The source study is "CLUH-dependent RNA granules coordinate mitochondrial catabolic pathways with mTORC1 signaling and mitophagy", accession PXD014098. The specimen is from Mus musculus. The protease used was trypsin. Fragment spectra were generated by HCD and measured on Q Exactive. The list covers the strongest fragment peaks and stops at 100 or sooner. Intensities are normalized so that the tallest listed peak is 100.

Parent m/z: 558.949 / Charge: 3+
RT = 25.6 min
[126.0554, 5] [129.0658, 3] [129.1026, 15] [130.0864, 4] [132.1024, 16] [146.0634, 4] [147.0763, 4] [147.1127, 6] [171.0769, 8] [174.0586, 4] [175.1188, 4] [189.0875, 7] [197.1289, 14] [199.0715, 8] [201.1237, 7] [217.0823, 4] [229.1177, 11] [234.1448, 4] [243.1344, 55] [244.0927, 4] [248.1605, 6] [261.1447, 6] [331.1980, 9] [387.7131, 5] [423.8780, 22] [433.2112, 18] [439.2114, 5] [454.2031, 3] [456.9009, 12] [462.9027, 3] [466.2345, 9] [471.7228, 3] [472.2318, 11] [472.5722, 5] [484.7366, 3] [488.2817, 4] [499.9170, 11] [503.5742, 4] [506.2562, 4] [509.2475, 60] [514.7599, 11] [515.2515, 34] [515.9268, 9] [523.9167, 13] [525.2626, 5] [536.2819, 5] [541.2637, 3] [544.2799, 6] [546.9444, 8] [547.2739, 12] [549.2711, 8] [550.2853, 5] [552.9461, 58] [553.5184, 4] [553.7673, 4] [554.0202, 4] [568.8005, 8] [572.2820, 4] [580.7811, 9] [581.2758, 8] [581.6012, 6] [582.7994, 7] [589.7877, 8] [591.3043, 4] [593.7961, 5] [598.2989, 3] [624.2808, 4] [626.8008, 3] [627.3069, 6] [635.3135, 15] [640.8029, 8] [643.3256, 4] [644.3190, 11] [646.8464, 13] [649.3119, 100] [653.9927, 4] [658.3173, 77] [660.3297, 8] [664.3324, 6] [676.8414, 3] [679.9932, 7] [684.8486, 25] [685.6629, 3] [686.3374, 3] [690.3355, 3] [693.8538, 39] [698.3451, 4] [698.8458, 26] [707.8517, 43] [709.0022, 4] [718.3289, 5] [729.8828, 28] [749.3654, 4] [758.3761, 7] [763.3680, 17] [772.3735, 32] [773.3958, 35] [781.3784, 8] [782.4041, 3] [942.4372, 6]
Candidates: {"ESAQRPSHREHVEL": 0.99}
Mods: none
Molecular formula: C69H111N25O24
Intensity explained: 47%
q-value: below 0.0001
Observed mass: 1673.825 Da
Residues whose order the peaks leave open: A3-R5, P6-R9
Fragment assignments:
- y(1), 132.1024
- a(2), 189.0875
- b(2)-H2O, 199.0715
- int VE-CO, 201.1237
- b(2), 217.0823
- int VE, 229.1177
- y(2)-H2O, 243.1344
- y(2), 261.1447
- b(9)++, 525.2626
- precursor-H2O+++, 552.9461
- b(5), 572.2820
- b(10)-H2O++, 580.7811
- b(10)-NH3++, 581.2758
- b(10)++, 589.7877
- b(11)-H2O++, 649.3119
- b(11)++, 658.3173
- b(12)-H2O++, 698.8458
- b(12)++, 707.8517
- y(12)++, 729.8828
- b(13)-H2O++, 763.3680
- b(13)++, 772.3735
- y(13)++, 773.3958